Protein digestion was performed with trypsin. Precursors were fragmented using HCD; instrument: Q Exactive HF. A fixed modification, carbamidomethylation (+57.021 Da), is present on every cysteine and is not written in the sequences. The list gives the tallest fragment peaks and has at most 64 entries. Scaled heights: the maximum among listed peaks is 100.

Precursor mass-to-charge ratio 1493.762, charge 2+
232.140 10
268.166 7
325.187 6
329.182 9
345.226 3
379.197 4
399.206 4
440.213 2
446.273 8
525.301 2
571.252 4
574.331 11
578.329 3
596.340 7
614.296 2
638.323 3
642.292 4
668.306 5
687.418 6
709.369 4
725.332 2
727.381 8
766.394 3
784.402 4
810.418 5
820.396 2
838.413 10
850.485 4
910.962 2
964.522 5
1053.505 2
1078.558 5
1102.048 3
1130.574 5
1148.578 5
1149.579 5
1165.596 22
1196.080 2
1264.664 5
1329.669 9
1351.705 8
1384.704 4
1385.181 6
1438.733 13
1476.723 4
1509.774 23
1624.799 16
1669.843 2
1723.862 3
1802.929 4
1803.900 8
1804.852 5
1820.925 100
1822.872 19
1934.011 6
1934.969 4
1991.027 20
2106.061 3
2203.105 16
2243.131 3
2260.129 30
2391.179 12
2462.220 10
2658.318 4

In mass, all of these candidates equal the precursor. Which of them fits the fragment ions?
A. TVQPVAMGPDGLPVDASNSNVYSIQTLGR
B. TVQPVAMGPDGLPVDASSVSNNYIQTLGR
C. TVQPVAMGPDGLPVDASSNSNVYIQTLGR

(B)

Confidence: 99%
Assignments: 232.140 = y2 | 345.226 = y3 | 446.273 = y4 | 574.331 = y5 | 687.418 = y6 | 850.485 = y7 | 964.522 = y8 | 1078.558 = y9 | 1165.596 = y10 | 1264.664 = y11 | 1351.705 = y12 | 1438.733 = y13 | 1509.774 = y14 | 1624.799 = y15 | 1723.862 = y16 | 1820.925 = y17 | 910.962 = y17++ | 1934.011 = y18 | 1991.027 = y19 | 2106.061 = y20 | 2203.105 = y21 | 1102.048 = y21++ | 2260.129 = y22 | 1130.574 = y22++ | 2391.179 = y23 | 1196.080 = y23++ | 2462.220 = y24 | 2658.318 = y26 | 1329.669 = y26++ | 329.182 = b3 | 525.301 = b5 | 596.340 = b6 | 727.381 = b7 | 784.402 = b8 | 1053.505 = b11 | 1802.929 = y17-H2O | 1384.704 = y27-H2O++ | 1385.181 = y27-NH3++ | 578.329 = b6-H2O | 709.369 = b7-H2O | 766.394 = b8-H2O | 1148.578 = b12-H2O | 1803.900 = b19-H2O | 268.166 = int. PVA | 325.187 = int. VQP | 399.206 = int. PVAM | 1149.579 = b12-H2O isotope